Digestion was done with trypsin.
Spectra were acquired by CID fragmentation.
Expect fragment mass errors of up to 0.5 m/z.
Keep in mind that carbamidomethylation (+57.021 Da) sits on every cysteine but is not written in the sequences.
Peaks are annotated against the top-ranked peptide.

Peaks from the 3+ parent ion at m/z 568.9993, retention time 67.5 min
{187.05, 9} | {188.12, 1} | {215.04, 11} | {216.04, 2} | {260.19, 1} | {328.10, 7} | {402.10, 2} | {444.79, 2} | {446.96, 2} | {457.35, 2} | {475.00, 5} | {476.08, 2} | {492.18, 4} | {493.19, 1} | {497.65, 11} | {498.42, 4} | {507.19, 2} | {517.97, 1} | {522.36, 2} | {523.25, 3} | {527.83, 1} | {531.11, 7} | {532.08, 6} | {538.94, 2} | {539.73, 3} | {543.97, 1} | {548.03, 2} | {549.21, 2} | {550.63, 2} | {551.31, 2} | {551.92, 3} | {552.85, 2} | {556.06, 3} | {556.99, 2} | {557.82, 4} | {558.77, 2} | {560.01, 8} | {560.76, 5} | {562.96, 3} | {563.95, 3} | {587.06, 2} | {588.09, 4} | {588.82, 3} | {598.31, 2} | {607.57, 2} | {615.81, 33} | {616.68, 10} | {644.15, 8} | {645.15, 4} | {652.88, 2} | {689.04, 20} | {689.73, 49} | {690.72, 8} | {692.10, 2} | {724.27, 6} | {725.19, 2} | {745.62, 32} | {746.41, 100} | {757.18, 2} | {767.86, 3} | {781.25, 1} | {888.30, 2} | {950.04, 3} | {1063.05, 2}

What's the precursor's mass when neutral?
Take the m/z, subtract 1.00728, multiply what remains by 3, and you get 1703.976 Da.

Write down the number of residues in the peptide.
15 residues long.

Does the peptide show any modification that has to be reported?
No, none.

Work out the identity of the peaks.
| m/z | ion |
|---|---|
| 492.18 | y4 |
| 444.79 | y8++ |
| 615.81 | y11++ |
| 689.73 | y12++ |
| 746.41 | y13++ |
| 497.65 | y13+++ |
| 215.04 | b2 |
| 557.82 | b10++ |
| 187.05 | a2 |
| 493.19 | y4 M+1 |

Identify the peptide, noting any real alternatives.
{"TLLFGERPVTVFGIR": "99%"}